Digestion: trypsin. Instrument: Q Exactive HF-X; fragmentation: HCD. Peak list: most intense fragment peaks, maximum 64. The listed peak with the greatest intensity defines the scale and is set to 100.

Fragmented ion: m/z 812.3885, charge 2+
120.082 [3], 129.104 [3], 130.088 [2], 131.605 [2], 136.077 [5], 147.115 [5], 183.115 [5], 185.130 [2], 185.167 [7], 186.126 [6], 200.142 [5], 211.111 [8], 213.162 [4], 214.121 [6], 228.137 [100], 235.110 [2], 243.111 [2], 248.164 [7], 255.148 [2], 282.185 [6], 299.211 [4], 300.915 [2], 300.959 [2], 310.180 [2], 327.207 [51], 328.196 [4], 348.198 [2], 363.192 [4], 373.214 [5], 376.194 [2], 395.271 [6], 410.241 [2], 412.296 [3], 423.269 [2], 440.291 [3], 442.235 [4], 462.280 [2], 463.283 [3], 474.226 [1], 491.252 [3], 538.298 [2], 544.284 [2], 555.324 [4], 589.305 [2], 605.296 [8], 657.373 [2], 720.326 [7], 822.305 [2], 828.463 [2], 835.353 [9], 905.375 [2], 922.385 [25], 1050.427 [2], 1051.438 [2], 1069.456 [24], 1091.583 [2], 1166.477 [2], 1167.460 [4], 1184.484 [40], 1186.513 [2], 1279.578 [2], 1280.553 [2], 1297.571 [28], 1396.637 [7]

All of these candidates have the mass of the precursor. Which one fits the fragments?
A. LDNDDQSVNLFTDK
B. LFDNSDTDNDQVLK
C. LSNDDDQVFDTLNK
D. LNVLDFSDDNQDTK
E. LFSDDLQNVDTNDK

Candidate D.

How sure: high, 99%
Ions assigned:
mz,ion
120.082,imm F
129.104,y1-H2O
130.088,y1-NH3
147.115,y1
185.167,internal VL-CO
186.126,internal NV-CO
200.142,a2
211.111,b2-NH3
213.162,internal VL
214.121,internal NV
228.137,b2
235.110,internal FS
243.111,internal NQ
248.164,y2
299.211,a3
310.180,b3-NH3
327.207,b3
363.192,y3
376.194,internal LDF
412.296,a4
423.269,b4-NH3
440.291,b4
442.235,internal NVLD
474.226,y4-NH3
491.252,y4
538.298,b5-NH3
555.324,b5
605.296,y5
720.326,y6
835.353,y7
922.385,y8
1051.438,y9-H2O
1069.456,y9
1166.477,y10-H2O
1167.460,y10-NH3
1184.484,y10
1280.553,y11-NH3
1297.571,y11
1396.637,y12